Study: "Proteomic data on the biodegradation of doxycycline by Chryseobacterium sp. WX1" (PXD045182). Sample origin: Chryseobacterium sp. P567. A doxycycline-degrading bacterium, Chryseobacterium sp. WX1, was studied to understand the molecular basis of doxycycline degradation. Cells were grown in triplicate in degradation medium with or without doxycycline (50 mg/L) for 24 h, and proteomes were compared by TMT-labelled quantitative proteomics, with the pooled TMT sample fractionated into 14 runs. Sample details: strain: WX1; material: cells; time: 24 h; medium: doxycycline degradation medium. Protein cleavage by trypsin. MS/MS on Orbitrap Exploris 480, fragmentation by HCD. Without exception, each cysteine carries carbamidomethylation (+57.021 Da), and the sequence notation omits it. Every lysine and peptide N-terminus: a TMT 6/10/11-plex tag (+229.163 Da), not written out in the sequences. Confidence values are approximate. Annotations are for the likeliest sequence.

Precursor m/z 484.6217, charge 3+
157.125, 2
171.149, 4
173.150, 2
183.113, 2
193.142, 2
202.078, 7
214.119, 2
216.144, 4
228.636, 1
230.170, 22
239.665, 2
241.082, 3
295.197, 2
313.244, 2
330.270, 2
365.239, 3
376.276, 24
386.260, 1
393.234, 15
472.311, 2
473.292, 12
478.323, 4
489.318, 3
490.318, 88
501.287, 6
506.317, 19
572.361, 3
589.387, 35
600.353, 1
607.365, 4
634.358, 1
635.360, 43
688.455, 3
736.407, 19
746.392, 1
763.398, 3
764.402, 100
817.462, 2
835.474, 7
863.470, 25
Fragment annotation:
- 376.276: y1 +K
- 490.318: y2 +N
- 589.387: y3 +V
- 295.197: y3 2+
- 688.455: y4 +V
- 393.234: b1 +Y
- 506.317: b2 +I
- 635.360: b3 +E
- 764.402: b4 +E
- 863.470: b5 +V
- 472.311: y2-H2O
- 473.292: y2-NH3
- 572.361: y3-NH3
- 746.392: b4-H2O
- 365.239: a1
- 478.323: a2
- 607.365: a3
- 736.407: a4
- 835.474: a5
- 214.119: internal VN
- 230.170: intact tag
Matches:
  YIEEVVNK - confident
Calculated mass: 1450.8437 Da
Error: -0.3 ppm
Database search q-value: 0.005
Observed mass: 1450.843 Da
Termini: one end was not made by the enzyme
Order not shown by the fragments: none